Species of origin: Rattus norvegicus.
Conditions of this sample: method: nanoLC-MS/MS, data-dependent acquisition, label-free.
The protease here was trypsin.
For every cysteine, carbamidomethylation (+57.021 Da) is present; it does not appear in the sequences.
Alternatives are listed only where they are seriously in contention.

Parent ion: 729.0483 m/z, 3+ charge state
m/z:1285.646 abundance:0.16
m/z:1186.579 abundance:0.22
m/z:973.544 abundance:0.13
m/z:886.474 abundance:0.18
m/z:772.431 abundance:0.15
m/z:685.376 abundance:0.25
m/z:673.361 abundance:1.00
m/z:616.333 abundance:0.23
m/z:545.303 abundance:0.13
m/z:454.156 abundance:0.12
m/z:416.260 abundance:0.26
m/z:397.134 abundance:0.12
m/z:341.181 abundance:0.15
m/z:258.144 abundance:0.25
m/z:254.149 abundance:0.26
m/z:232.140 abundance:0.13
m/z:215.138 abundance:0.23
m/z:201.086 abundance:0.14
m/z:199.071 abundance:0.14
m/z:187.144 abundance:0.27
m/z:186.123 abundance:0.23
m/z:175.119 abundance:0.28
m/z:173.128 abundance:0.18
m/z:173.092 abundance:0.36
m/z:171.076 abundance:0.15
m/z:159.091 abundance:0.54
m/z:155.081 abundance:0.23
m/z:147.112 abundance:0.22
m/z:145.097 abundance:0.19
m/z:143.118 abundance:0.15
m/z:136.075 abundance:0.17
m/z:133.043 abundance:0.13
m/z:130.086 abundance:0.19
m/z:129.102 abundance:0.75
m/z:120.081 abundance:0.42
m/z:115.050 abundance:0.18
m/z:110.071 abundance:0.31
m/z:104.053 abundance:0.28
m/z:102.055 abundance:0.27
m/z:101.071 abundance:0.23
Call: ATVSGLWGKVNADNVGAEALGR (prob. 0.99)
PTMs: none; Elemental formula: C94H153N29O31; Calculated monoisotopic mass: 2184.1287 Da; Intensity explained: 51%; Protein: Hemoglobin subunit beta-2 (P11517); Residues whose order the peaks leave open: A1-T2, V3-K9, N11-D13, G16-A17, A19-L20
Peak identities:
| m/z | ion |
|---|---|
| 102.055 | E immonium |
| 145.097 | a2 |
| 155.081 | b2-H2O |
| 159.091 | W immonium |
| 173.092 | b2 |
| 175.119 | y1 |
| 186.123 | internal-GK |
| 201.086 | internal-AE |
| 232.140 | y2 |
| 254.149 | b3-H2O |
| 258.144 | internal-SGL |
| 341.181 | b4-H2O |
| 416.260 | y4 |
| 545.303 | y5 |
| 673.361 | y7 |
| 772.431 | y8 |
| 886.474 | y9 |
| 1186.579 | y12 |
| 1285.646 | y13 |